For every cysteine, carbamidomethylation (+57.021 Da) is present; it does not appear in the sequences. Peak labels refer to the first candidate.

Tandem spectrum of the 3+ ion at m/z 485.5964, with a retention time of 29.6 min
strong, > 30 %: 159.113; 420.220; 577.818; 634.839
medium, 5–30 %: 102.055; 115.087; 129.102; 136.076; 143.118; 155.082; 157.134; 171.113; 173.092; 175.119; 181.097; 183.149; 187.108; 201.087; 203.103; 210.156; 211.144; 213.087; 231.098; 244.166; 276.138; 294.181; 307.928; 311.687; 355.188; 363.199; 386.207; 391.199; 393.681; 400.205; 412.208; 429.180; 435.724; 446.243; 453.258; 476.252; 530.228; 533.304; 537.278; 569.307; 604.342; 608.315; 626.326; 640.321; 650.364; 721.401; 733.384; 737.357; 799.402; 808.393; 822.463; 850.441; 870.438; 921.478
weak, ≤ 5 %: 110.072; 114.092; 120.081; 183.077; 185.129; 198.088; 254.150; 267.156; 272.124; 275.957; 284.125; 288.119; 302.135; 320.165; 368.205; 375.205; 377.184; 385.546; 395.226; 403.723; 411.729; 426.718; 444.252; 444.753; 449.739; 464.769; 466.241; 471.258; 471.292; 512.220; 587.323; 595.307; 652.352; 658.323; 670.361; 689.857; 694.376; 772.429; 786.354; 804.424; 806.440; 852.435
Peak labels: 175.12: y1 +R; 363.20: y3 +ST; 420.22: y4 +G; 533.30: y5 +I; 267.16: y5 2+; 604.34: y6 +A; 733.38: y7 +E; 804.42: y8 +A; 466.24: b4; 537.28: b5 +A; 650.36: b6 +I; 721.40: b7 +A; 850.44: b8 +E; 921.48: b9 +A; 272.12: AEA internal; 102.06: immonium E; 110.07: immonium H
Peptide candidates:
1) LSHQAIAEAIGSTR as its M+1 isotope	90%
Calculated monoisotopic mass: 1452.7685 Da
Cleavages seen: 9 of 13
Neutral mass: 1453.767 Da (M+1 peak)

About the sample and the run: Derived from Synechocystis sp. PCC 6803 substr. GT-I. Sample details: strain: PCC 6803 substrain GT-I; material: cells; medium: BG-11; setting: turbidostat photobioreactor, artificial day-night light regime, 7% CO2. Peptides were produced with trypsin as the protease. Spectra from Q Exactive HF, fragmentation method HCD.